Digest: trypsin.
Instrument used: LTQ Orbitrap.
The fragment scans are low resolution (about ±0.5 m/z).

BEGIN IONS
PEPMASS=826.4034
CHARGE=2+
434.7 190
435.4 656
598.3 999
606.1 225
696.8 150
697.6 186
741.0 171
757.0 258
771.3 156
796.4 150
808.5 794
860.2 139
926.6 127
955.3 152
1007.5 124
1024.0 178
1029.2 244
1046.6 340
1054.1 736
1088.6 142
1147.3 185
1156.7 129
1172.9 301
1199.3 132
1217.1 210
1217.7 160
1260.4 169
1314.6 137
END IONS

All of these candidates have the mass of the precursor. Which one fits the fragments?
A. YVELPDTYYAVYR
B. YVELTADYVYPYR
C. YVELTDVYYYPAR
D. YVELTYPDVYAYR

B. b and y ion matches: 3 for A, 12 for B, 4 for C and 5 for D.

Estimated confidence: 0.99
Identified fragments:
435.4	y3
598.3	y4
606.1	b5
860.2	y6
955.3	b8
1029.2	y8-NH3
1046.6	y8
1054.1	b9
1147.3	y9
1199.3	b10-H2O
1260.4	y10
1314.6	b11